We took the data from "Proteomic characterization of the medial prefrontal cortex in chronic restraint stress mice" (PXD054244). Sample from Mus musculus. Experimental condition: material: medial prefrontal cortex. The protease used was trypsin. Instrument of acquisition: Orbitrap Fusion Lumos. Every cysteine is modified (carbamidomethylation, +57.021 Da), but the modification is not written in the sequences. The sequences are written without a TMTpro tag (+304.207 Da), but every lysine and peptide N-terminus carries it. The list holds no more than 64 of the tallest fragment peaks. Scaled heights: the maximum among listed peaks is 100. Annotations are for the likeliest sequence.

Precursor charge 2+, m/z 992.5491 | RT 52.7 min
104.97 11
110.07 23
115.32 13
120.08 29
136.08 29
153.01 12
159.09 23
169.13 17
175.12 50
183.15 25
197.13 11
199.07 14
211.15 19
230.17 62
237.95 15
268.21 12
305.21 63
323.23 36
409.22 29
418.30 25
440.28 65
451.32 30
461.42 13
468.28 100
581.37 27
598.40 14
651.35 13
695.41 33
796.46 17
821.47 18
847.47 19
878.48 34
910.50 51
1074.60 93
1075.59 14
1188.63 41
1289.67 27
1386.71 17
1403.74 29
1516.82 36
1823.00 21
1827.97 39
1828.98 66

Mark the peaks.
468.28 b1
1074.60 y10
440.28 a1
910.50 b5
175.12 y1
1188.63 y11
1516.82 y14
878.48 y8
695.41 b3
409.22 y3
136.08 Y immonium
1403.74 y13
1289.67 y12
581.37 b2
821.47 y7
1386.71 y13-NH3
796.46 b4
651.35 y5

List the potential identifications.
YLNTNPVGGLLEYAR (high)

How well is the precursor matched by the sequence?
We calculate m/z 992.5448, so the error is +4.3 ppm.